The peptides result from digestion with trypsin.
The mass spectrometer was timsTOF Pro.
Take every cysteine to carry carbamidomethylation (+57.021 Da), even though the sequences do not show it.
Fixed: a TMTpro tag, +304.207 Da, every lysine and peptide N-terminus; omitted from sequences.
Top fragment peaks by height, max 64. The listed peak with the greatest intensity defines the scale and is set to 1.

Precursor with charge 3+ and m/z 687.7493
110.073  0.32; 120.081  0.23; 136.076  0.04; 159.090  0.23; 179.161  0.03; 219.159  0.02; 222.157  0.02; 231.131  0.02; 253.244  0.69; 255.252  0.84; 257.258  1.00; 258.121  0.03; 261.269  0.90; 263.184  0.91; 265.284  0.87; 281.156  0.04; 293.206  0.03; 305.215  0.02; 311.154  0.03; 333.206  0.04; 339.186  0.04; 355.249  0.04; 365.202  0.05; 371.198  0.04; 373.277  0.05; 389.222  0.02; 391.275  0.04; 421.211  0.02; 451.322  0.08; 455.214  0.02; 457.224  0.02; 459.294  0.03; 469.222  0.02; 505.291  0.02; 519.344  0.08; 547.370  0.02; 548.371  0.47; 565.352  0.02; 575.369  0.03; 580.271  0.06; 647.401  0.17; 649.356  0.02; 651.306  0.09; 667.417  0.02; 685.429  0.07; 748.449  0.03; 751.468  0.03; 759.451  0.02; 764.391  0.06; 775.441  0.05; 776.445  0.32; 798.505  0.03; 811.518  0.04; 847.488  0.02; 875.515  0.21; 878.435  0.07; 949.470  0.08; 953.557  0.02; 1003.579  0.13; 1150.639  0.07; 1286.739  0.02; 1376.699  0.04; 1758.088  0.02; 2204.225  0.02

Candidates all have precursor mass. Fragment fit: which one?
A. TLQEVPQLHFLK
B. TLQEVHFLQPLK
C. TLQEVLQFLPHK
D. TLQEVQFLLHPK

D

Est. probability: 99%
Peak annotations: 451.322 is y(1) +K, 548.371 is y(2) +P, 685.429 is y(3) +H, 798.505 is y(4) +L, 519.344 is b(2) +TL, 647.401 is b(3) +Q, 776.445 is b(4) +E, 875.515 is b(5) +V, 1003.579 is b(6) +Q, 1150.639 is b(7) +F, 667.417 is y(3)-H2O, 748.449 is a(4), 110.073 is imm(H), 120.081 is imm(F), 305.215 is tag ion